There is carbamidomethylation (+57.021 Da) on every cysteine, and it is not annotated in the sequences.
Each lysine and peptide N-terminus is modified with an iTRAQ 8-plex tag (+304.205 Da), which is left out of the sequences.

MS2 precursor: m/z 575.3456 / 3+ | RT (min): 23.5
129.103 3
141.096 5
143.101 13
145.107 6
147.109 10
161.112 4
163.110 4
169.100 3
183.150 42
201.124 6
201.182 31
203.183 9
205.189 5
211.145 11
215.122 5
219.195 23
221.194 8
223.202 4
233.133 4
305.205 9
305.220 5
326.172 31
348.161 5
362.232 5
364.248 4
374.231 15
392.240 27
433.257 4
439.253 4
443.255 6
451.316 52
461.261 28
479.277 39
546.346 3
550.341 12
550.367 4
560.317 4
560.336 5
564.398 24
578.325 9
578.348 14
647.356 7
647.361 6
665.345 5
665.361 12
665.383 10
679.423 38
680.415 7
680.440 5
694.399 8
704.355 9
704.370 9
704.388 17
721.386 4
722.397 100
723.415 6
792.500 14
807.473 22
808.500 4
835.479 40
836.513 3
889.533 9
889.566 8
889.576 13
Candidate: SSVSGLPIDLK (confidence 99%)
Theoretical neutral mass: 1723.0341 Da; Precursor mass error: -11.1 ppm; Share of listed intensity explained: 62%; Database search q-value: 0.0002; Order not fixed by the main ion series: none
Annotated peaks:
internal LP-CO	183.150
internal LP	211.145
internal PID	326.172
a1	364.248
b1	392.240
internal LPID	439.253
y1	451.316
b2-H2O	461.261
b2	479.277
a3	550.341
b3-H2O	560.336
y2	564.398
b3	578.348
b4-H2O	647.361
b4	665.383
y3	679.423
a5	694.399
b5-H2O	704.388
b5	722.397
y4	792.500
b6	835.479
y5	889.566

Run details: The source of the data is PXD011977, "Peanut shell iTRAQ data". Organism of origin: Arachis hypogaea. Conditions of this sample: run type: fraction series; material: shell; extract: high-pH reversed-phase peptide fraction; itraq channels: mixed treatment conditions. Digestion enzyme: trypsin. Instrument used: TripleTOF 5600.